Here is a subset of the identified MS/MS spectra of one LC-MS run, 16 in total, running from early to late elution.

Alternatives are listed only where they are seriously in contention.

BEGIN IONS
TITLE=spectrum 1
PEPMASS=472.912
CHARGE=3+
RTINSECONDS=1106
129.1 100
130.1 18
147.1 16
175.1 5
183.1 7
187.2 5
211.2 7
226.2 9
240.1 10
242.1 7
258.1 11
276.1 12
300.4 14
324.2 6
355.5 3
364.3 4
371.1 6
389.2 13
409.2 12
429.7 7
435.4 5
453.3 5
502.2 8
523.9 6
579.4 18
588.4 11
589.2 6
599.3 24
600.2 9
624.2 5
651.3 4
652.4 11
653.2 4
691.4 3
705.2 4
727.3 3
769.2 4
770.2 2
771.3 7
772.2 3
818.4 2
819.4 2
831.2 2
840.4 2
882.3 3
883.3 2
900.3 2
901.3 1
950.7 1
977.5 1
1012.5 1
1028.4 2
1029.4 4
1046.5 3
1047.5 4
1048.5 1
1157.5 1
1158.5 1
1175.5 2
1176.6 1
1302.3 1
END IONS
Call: QEDPERKYPVR
Conf.: 0.95
Also possible: -
Taxon: Xenopus laevis; Residues whose order the peaks leave open: Q1-E2, D3-E5, R6-Y8, P9-V10
Annotation: y1 175.1 | b2-H2O 240.1 | b2 258.1 | b5^2 300.4 | y3 371.1 | b4-NH3 453.3 | b8^2 523.9 | b5 599.3 | b5 M+1 600.2 | y6 818.4 | b8-H2O 1028.4 | b8 1046.5

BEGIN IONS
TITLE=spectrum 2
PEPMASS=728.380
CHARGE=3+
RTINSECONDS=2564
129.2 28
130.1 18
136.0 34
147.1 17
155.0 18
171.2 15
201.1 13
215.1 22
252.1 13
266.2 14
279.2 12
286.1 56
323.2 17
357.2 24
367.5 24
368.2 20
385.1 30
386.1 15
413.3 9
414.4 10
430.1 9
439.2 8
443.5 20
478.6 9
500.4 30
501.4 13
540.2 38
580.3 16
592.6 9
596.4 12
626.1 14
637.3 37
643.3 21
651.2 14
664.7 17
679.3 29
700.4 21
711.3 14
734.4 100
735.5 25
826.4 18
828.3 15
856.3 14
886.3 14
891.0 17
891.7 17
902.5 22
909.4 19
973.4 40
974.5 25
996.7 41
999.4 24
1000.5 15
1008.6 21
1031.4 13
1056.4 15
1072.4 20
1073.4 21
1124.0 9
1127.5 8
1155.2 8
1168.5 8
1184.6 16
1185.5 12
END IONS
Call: APNYGTQPGLQGPPAPPPPAQK
Conf.: 0.90
Also possible: -
Residues whose order the peaks leave open: A1-G9, L10-Q11, G12-P13, P14-A15, P18-Q21
Annotation: imm(Y) 136.0 | y1 147.1 | y10^2 or b10^2 500.4 | y5 540.2 | b12^2 or y12^2 592.6 | y6 637.3 | y7 734.4 | y7 M+1 735.5 | b9 886.3 | y9 902.5 | y10 or b10 999.4 | y11 or y21^2 1056.4 | b11 1127.5 | y12 or b12 1184.6

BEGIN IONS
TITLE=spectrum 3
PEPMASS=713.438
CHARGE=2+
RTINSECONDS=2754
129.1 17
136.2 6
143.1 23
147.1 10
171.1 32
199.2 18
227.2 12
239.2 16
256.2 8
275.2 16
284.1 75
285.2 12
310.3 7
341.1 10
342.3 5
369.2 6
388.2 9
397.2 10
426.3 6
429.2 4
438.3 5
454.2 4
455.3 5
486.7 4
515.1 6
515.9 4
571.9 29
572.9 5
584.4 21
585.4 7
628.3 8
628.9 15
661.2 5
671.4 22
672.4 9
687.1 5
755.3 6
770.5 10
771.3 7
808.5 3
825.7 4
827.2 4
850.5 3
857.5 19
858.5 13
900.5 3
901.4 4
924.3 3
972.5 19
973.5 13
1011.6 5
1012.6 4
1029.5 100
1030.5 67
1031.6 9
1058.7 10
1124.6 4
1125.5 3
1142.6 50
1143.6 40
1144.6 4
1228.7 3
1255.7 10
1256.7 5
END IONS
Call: GIILGDSVSPVIKK
Conf.: 0.99
Also possible: -
Residues whose order the peaks leave open: G1-I2, P10-V11
Annotation: y1-H2O 129.1 | a2 143.1 | y1 147.1 | b2 171.1 | a3 256.2 | y2 275.2 | b3 284.1 | a4 369.2 | y3 388.2 | b4 397.2 | a5 426.3 | y8^2 429.2 | b5 454.2 | y9^2 486.7 | y11^2 571.9 | y5 584.4 | y5 M+1 585.4 | y12^2 or a7 628.3 | y6 671.4 | y6 M+1 672.4 | b8 755.3 | y7 770.5 | y8 857.5 | y8 M+1 858.5 | y9 972.5 | y9 M+1 973.5 | y10-H2O 1011.6 | y10 1029.5 | y10 M+1 1030.5 | y11-H2O 1124.6 | y11 1142.6 | y11 M+1 1143.6 | y12 1255.7 | y12 M+1 1256.7

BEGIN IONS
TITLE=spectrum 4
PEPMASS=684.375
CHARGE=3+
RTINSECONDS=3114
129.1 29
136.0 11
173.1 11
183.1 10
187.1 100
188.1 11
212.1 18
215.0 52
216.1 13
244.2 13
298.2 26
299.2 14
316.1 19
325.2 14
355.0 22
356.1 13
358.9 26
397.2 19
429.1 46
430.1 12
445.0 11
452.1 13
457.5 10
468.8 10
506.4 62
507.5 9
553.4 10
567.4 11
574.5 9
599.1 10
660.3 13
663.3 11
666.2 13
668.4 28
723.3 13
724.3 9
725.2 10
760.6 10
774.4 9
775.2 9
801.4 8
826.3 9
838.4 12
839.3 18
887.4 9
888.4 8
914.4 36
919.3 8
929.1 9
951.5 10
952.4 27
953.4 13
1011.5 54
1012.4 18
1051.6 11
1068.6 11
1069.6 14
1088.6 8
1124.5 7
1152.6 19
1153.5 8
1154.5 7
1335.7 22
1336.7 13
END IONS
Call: TLASETIPNLPPGGELASKR
Conf.: 0.90
Also possible: -
Residues whose order the peaks leave open: T1-L2, A3-T6, P8-N9, P12-G13, G14-E15, L16-R20
Annotation: a2 187.1 | b2 215.0 | y10^2 506.4 | y5 574.5 | y13^2 668.4 | y14^2 725.2 | y7 760.6 | y9 914.4 | y18^2 919.3 | y10 1011.5 | y10 M+1 1012.4 | y11 1124.5 | y13 1335.7 | y13 M+1 1336.7

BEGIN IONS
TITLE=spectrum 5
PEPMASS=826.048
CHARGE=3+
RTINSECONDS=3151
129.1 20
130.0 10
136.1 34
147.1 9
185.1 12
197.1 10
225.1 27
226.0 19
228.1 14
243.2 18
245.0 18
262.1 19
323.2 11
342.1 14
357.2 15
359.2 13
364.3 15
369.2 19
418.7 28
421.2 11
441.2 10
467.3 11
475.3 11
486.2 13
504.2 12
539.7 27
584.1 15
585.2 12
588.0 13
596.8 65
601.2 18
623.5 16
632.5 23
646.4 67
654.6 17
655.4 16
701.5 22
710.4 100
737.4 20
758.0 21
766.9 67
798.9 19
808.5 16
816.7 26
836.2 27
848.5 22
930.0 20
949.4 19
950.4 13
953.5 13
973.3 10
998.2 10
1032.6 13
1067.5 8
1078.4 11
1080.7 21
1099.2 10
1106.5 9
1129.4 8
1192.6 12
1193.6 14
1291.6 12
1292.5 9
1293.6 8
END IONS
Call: SHFNNHVLENVQLYYNQNNE
Conf.: 0.99
Also possible: -
Residues whose order the peaks leave open: S1-H2, F3-H6, Y15-N16, Q17-N18, N19-E20
Annotation: imm(Y) 136.1 | a2 197.1 | b2 225.1 | y2-NH3 245.0 | y2 262.1 | b6^2 369.2 | b7^2 418.7 | b8^2 475.3 | b4 or y4-H2O 486.2 | y4 504.2 | b9^2 539.7 | b10-H2O^2 588.0 | b10^2 596.8 | y5-NH3 601.2 | b11^2 646.4 | b12^2 710.4 | b6 737.4 | b13-H2O^2 758.0 | b13^2 766.9 | b7 836.2 | b14^2 848.5 | b15^2 or y15-H2O^2 930.0 | b8 949.4 | b8 M+1 950.4 | b9 1078.4 | b18-H2O^2 1099.2 | b10 1192.6 | b11 1291.6 | b11 M+1 1292.5

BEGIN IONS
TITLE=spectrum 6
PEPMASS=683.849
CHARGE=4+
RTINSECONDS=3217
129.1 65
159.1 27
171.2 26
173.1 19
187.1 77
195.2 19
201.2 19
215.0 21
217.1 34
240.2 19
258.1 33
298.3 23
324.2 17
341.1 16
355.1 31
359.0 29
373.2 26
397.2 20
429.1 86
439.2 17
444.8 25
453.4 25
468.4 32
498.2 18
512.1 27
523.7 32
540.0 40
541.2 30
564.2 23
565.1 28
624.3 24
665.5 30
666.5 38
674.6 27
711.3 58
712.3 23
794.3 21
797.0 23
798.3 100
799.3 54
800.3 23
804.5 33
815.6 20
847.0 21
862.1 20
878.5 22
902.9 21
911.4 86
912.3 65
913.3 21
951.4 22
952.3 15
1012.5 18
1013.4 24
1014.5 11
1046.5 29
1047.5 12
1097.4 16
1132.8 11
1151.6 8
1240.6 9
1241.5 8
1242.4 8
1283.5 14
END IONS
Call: TDEGHPFKPLLEKDITLSSDSFQK
Conf.: 0.90
Also possible: -
Residues whose order the peaks leave open: T1-D2, E3-H5, P6-K13, D20-K24
Annotation: y1-H2O 129.1 | b2 217.1 | y2-NH3 258.1 | a5 512.1 | b5 540.0 | y5 624.3 | y6 711.3 | y6 M+1 712.3 | y7 798.3 | y7 M+1 799.3 | b14^2 804.5 | y8 911.4 | y9 1012.5 | b19-NH3^2 or b19-H2O^2 1046.5 | y19^2 1097.4 | y11 1240.6 | y11 M+1 1241.5

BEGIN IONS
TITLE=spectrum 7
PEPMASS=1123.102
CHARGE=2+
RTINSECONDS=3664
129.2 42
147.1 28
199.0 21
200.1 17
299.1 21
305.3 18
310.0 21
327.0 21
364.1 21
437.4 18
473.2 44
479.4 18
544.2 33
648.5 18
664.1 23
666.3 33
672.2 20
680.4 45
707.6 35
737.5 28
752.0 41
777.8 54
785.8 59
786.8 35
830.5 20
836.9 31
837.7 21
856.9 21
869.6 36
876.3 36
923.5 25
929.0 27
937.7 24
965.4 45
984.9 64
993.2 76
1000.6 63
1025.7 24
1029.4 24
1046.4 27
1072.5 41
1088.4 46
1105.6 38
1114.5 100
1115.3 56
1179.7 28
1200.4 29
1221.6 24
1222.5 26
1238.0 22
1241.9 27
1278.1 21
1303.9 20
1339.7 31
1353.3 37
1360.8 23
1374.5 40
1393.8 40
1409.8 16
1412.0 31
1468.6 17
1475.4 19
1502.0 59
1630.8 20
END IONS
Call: STGEVVRSQNVMAAASIANIVK
Conf.: 0.90
Also possible: -
Residues whose order the peaks leave open: S1-T2, G3-V6, R7-V11, M12-A13, A14-I17, N19-V21
Annotation: y1 147.1 | y4 473.2 | y5 544.2 | b13^2 680.4 | y16^2 836.9 | y19^2 or b20^2 1000.6 | y20^2 1029.4 | y11 1088.4

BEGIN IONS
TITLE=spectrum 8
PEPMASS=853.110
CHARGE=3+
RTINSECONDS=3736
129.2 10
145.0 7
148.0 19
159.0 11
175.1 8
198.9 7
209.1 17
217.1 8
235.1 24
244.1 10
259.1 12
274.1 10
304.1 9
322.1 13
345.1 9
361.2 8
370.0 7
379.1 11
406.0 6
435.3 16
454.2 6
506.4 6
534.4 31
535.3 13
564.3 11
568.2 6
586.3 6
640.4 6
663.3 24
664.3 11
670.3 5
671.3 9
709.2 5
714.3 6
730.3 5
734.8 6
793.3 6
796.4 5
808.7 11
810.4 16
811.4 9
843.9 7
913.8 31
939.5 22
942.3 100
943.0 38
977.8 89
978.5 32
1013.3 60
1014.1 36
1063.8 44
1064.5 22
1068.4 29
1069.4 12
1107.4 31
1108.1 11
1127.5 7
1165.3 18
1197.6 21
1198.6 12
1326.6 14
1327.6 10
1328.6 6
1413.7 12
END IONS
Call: TGADSTAAGPLFQQRPYPSPGAVLR
Conf.: 0.98
Also possible: -
Residues whose order the peaks leave open: T1-G2, A3-D4, P10-L11, Q14-Y17, P18-L24
Annotation: b2 159.0 | y1 175.1 | b4 345.1 | b7-H2O 586.3 | y12^2 671.3 | b9-H2O 714.3 | y13^2 734.8 | y8 796.4 | y14^2 808.7 | y16^2 913.8 | y17^2 942.3 | y18^2 977.8 | y19^2 1013.3 | y20^2 1063.8 | y21^2 1107.4

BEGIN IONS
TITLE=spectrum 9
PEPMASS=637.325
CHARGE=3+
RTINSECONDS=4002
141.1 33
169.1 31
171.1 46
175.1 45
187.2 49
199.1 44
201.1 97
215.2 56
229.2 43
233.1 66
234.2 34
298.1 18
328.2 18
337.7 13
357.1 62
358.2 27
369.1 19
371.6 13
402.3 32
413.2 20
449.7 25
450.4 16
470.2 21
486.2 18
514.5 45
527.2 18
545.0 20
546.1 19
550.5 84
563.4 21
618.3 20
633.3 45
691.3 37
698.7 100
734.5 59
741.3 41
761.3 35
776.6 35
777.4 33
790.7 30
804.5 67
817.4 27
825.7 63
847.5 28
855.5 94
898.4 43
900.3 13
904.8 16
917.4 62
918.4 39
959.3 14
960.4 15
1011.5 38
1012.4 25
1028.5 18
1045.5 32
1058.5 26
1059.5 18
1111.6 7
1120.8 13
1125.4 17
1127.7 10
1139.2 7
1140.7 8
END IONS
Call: LFPAEDLILHQSGCNPR
Conf.: 0.99
Also possible: -
Taxon: Xenopus laevis; Residues whose order the peaks leave open: L1-F2, P3-A4, E5-I8, S12-P16
Annotation: y1 175.1 | a2 233.1 | y3-NH3 369.1 | y8^2 449.7 | y6 633.3 | y13^2 741.3 | y7 761.3 | y15^2 825.7 | y8 898.4 | y9 1011.5 | y9 M+1 1012.4

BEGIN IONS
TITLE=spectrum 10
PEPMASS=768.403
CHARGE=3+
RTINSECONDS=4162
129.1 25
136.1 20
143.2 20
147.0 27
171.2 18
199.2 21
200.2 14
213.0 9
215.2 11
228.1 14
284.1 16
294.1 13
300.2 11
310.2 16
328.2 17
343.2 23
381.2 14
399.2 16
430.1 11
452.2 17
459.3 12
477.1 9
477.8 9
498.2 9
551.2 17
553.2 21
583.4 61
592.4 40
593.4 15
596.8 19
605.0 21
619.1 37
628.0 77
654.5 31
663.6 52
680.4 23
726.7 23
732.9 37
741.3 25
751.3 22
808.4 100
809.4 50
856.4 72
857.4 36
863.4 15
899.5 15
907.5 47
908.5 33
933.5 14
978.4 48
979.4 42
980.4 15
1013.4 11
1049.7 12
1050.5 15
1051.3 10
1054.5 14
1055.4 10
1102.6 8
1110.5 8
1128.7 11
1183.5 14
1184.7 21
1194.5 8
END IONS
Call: RVSPLTSDPTEAAAVGAVEASFK
Conf.: 0.99
Also possible: -
Taxon: Xenopus laevis; Residues whose order the peaks leave open: R1-S3, P4-L5, T6-S7, V18-E19
Annotation: y1 147.0 | a2 228.1 | y2 294.1 | b3 343.2 | y3 381.2 | y4 452.2 | b9^2 477.1 | b5 553.2 | b11-H2O^2 583.4 | b11^2 592.4 | b12^2 628.0 | b6 or b13-H2O^2 654.5 | b13^2 663.6 | y6 680.4 | b7 741.3 | y7 751.3 | y8 808.4 | y8 M+1 809.4 | b8 856.4 | b8 M+1 857.4 | y9 907.5 | y9 M+1 908.5 | y10 978.4 | y11 1049.7 | b10 1054.5 | b10 M+1 1055.4 | y12-H2O 1102.6 | b11 1183.5

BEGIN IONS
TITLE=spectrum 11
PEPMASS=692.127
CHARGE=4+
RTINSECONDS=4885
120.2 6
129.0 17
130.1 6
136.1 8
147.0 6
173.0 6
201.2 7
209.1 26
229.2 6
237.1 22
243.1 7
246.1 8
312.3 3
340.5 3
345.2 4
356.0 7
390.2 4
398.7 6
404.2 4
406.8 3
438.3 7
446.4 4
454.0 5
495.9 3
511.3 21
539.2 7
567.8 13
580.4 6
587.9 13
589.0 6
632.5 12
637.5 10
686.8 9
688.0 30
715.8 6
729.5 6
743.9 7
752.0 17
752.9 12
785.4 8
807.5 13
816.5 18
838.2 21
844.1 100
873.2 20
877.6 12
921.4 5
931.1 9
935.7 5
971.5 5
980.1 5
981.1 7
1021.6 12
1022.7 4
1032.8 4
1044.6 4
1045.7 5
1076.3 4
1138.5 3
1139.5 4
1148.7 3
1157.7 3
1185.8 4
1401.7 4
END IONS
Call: HVPRAVFVDLEQTVIGEIRNGPYR
Conf.: 0.90
Also possible: -
Residues whose order the peaks leave open: H1-V2, P3-R4, A5-F7, Q12-T13, I15-E17, I18-R24
Annotation: imm(F) 120.2 | imm(Y) 136.1 | a2 209.1 | b2 237.1 | b4^2 246.1 | y7^2 438.3 | b8^2 454.0 | b9^2 511.3 | b10^2 567.8 | y10^2 587.9 | b11^2 or a6 632.5 | y11^2 637.5 | y13^2 752.0 | b7 807.5 | y14^2 816.5 | y22^3 or b15-H2O^2 844.1 | y17^2 980.1 | b9 1021.6 | b9 M+1 1022.7

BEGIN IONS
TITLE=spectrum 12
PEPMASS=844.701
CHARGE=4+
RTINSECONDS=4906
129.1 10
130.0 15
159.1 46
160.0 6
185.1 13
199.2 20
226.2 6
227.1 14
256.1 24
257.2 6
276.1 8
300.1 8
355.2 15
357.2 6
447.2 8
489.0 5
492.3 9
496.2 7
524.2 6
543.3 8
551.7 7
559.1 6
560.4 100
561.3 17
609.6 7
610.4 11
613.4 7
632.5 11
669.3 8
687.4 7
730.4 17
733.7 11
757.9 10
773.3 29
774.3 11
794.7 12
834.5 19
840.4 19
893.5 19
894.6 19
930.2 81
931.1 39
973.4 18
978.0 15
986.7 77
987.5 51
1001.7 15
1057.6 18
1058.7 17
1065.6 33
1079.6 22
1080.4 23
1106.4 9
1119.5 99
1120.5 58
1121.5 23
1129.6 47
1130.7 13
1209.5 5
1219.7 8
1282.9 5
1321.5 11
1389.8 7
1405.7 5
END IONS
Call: [Acetyl]-AAAVVTSRPIQNAHTALDLWVPEYQEIRGK
Conf.: 0.90
Also possible: -
Residues whose order the peaks leave open: A1-A2, V5-A13, H14-D18, P22-E23, Q25-K30
Annotation: y1-H2O 129.1 | y1-NH3 130.0 | imm(W) 159.1 | b2 185.1 | b3 256.1 | b4 355.2 | y7^2 447.2 | y9^2 560.4 | y6 730.4 | prec-H2O^4 840.4 | y7 893.5 | b18^2 930.2 | b19-NH3^2 or b19-H2O^2 978.0 | b19^2 986.7 | b20^2 1079.6 | y9 1119.5 | b21^2 1129.6 | b13 1321.5

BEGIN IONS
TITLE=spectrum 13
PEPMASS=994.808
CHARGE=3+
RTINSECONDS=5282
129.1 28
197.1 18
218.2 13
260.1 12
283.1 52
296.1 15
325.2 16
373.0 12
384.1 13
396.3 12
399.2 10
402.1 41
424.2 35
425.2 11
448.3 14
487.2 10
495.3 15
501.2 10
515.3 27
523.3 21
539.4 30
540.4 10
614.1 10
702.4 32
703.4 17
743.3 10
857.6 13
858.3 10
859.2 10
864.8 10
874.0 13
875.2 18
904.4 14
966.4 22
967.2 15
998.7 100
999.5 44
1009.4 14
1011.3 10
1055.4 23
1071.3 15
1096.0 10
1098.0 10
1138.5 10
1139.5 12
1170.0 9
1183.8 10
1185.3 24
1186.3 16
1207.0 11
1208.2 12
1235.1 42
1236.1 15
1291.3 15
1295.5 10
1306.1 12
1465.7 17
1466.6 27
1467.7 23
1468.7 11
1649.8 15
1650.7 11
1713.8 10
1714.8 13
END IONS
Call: SGDAAIVEMIPGKPM[Oxidation]CVESFSDYPPLGR
Conf.: 0.99
Also possible: -
Taxon: Xenopus laevis; Residues whose order the peaks leave open: S1-D3, P11-K13, P14-V17, S21-D22, P24-R28
Annotation: b3 260.1 | b5-H2O 384.1 | b5 402.1 | y4-H2O 424.2 | y4-H2O M+1 425.2 | a6 487.2 | b6 515.3 | y5 539.4 | y5 M+1 540.4 | b7 614.1 | y6 702.4 | y6 M+1 703.4 | b8 743.3 | y15^2 857.6 | b17^2 858.3 | y8 904.4 | b19^2 966.4 | y18^2 998.7 | y19^2 1055.4 | y10 1138.5 | y21^2 1185.3 | y22^2 1235.1 | y23^2 1291.3 | y15 1713.8 | y15 M+1 1714.8

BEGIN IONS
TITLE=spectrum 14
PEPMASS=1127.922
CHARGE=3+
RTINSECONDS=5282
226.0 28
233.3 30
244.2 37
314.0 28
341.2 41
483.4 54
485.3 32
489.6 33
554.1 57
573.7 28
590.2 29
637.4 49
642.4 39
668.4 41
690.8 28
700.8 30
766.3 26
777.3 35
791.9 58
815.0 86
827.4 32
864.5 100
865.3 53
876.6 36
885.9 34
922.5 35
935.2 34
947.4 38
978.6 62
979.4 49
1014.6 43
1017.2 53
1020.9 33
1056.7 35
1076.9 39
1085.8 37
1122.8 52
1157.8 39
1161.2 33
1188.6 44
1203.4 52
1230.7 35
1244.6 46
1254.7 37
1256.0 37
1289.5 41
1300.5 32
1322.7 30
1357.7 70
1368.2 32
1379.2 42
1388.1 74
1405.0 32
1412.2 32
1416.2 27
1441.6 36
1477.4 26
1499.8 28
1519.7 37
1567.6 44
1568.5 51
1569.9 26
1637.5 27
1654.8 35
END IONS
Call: IKDIRVLYGETPWGVSPICFENPVNAPNPR
Conf.: 0.90
Also possible: -
Taxon: Xenopus laevis; Residues whose order the peaks leave open: I1-R5, V6-G14, S16-I18, F20-E21, P23-V24, N25-A26, P27-R30
Annotation: b5^2 314.0 | y4 483.4 | y6 668.4 | b14^2 815.0 | y8 864.5 | y9 978.6 | y9 M+1 979.4 | y11 1254.7 | y12 1357.7 | y15 1654.8

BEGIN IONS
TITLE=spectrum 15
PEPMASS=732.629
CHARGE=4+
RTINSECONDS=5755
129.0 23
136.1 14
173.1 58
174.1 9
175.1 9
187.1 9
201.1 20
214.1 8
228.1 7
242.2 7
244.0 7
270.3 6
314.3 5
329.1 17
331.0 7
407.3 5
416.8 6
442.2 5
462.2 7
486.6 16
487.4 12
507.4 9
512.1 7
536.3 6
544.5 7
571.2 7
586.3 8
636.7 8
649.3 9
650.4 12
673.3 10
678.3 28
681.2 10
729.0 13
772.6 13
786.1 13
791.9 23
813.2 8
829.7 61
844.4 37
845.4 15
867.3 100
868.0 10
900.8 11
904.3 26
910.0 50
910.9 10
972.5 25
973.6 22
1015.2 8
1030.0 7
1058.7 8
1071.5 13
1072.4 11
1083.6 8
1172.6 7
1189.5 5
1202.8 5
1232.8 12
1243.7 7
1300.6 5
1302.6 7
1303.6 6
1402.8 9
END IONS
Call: SLQLLMDRVDELSQDIVKYNTYQR
Conf.: 0.90
Also possible: -
Taxon: Xenopus laevis; Residues whose order the peaks leave open: S1-L2, M6-E11, L12-Q14, D15-I16, N20-Q23
Annotation: imm(Y) 136.1 | a2 173.1 | y1 175.1 | b2 201.1 | b3 329.1 | b4 442.2 | y8^2 536.3 | y10^2 650.4 | y5 681.2 | y19^3 791.9 | y20^3 829.7 | y6 844.4 | y6 M+1 845.4 | y21^3 867.3 | y22^3 910.0 | y7 972.5 | y8 1071.5 | y8 M+1 1072.4 | y20^2 1243.7 | b11 1300.6

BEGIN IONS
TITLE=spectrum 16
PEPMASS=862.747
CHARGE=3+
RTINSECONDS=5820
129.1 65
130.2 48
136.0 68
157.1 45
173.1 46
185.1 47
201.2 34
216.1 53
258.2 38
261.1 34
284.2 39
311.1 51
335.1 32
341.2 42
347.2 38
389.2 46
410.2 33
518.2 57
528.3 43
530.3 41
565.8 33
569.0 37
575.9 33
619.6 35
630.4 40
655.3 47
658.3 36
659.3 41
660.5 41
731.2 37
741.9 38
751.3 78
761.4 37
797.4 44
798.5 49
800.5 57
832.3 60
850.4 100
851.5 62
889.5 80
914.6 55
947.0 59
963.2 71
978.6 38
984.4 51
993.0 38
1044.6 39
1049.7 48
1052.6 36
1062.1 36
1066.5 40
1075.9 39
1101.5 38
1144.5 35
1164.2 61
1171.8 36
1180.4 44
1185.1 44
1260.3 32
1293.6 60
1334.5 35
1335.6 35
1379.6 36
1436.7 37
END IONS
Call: SQMESILVNGYALNCIVGSQSMNK
Conf.: 0.90
Also possible: -
Residues whose order the peaks leave open: S1-Q2, E4-A12, C15-I16, S19-M22, N23-K24
Annotation: y1-H2O 129.1 | imm(Y) 136.0 | b2 216.1 | y2 261.1 | b3 347.2 | b6-H2O 658.3 | y7 751.3 | b14^2 or a7 761.4 | y8 850.4 | y8 M+1 851.5 | b18^2 947.0 | y10 1066.5 | y11 1180.4 | y12 1293.6

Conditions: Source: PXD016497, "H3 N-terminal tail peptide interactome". In terms of species, the sample is from Xenopus laevis. enzyme=trypsin. Tandem mass spectra were obtained on Orbitrap Fusion by means of HCD fragmentation. MS2 resolution: low (0.5 m/z tolerance).